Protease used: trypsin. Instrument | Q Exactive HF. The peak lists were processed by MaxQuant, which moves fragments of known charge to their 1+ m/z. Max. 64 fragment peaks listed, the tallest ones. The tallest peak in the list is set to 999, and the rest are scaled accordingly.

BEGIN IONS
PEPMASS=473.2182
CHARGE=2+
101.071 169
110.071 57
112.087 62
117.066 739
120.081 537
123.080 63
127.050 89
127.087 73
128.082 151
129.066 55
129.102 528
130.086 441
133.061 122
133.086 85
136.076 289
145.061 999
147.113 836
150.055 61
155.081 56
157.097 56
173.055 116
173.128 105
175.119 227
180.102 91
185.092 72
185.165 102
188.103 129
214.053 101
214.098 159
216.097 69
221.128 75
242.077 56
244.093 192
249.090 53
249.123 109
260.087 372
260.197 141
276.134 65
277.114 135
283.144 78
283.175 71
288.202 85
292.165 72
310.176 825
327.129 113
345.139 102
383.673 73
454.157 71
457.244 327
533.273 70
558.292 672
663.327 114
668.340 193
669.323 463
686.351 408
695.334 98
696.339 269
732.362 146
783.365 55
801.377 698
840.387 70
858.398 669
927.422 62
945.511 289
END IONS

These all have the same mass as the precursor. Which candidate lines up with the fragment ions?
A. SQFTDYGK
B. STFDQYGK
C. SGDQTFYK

C, that is, SGDQTFYK.

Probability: 99%
Peaks accounted for: imm(Q) = 101.071 | a(2)+ = 117.066 | imm(F) = 120.081 | b(2)-H2O+ = 127.050 | y(1)-H2O+ = 129.102 | y(1)-NH3+ = 130.086 | imm(Y) = 136.076 | b(2)+ = 145.061 | y(1)+ = 147.113 | internal GD = 173.055 | internal DQ-CO = 216.097 | internal TF-CO = 221.128 | b(3)-H2O+ = 242.077 | internal DQ = 244.093 | internal TF = 249.123 | b(3)+ = 260.087 | y(2)-H2O+ = 292.165 | y(2)+ = 310.176 | internal DQT-H2O = 327.129 | internal DQT = 345.139 | y(3)+ = 457.244 | y(4)+ = 558.292 | y(5)-H2O+ = 668.340 | y(5)-NH3+ = 669.323 | y(5)+ = 686.351 | y(6)-H2O+ = 783.365 | y(6)+ = 801.377 | y(7)-H2O+ = 840.387 | y(7)+ = 858.398